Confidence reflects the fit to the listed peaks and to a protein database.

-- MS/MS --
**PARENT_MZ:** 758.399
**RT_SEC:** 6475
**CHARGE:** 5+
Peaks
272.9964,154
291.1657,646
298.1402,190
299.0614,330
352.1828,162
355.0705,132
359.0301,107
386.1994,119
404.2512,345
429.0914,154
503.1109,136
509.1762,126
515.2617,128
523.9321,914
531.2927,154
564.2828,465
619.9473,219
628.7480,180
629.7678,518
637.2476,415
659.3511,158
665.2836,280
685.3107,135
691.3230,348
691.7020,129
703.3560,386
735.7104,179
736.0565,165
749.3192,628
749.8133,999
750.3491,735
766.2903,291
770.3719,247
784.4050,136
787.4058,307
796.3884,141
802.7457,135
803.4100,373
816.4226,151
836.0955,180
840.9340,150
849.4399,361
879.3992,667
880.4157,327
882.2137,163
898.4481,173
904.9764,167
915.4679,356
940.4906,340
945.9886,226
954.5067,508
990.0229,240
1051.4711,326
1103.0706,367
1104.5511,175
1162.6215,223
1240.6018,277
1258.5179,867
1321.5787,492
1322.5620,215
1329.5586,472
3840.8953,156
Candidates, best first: {"LMQPHYEVEIKTLPEAPLIREQQQQQQQQQK at M+1": "highly likely"}
Formula: C165H268N48O52S | Calculated mass: 3785.9523 Da | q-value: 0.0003 | Protein: Uncharacterized protein (ECC02_007868, A0A7J6XXK5) | Protein positions: 187-217 | Taxon: Trypanosoma cruzi | Observed mass: 3786.959 Da (M+1 peak) | Order not shown by the fragments: L1-Y6, E7-I10, K11-L13, P17-L18, I19-Q24, Q28-K31
Fragment assignments: 298.1402 int. PEA, 386.1994 y3-NH3, 531.2927 y4, 659.3511 y5, 703.3560 y17^3, 735.7104 y18^3, 770.3719 b6, 787.4058 y6, 840.9340 y13-NH3^2, 849.4399 y13^2, 898.4481 y7-NH3, 904.9764 b15^2, 915.4679 y7, 940.4906 b16^2, 945.9886 y15-NH3^2, 954.5067 y15^2, 990.0229 y16^2, 1103.0706 y18^2, 1240.6018 b10

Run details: The study's record names Leishmania tarentolae and Trypanosoma cruzi cruzi. Enzyme used for proteolysis: trypsin. Run on Q Exactive.